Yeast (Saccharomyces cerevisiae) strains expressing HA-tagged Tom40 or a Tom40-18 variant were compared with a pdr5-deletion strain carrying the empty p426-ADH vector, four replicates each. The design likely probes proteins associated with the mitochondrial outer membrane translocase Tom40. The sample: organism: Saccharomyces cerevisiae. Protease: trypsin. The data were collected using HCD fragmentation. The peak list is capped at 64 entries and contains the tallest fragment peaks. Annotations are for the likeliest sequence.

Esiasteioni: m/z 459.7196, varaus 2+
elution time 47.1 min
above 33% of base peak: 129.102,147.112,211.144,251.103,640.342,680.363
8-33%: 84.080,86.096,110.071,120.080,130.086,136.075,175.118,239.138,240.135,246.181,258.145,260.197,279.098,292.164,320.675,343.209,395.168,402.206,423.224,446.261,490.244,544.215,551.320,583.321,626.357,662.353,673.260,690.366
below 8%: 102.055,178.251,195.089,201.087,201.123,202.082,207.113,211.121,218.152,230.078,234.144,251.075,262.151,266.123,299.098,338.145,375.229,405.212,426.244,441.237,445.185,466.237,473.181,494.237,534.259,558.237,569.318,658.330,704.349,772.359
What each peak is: 84.080 Imm-K-17, 102.055 Imm-E, 110.071 Imm-H, 129.102 y_1-18, 130.086 y_1-17, 136.075 Imm-Y, 147.112 y_1, 246.181 y_2, 251.103 a_2, 266.123 GHA internal, 279.098 b_2, 292.164 y_5^2, 320.675 y_6^2, 338.145 HAE internal, 395.168 GHAE internal, 402.206 y_7^2, 445.185 a_4, 446.261 y_4, 473.181 b_4, 544.215 b_5, 583.321 y_5, 640.342 y_6, 673.260 b_6
Peptide: DYGHAEVK [near certain, 99%]
Modifications: none
Chemical formula: C40H59N11O14
Monoisotopic mass: 917.4243 Da
Error: +0.4 ppm
Intensity explained: 48%
Cleavages seen: 7 of 7
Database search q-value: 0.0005
Peptide ends: one end was not made by the enzyme
Order not fixed by the main ion series: none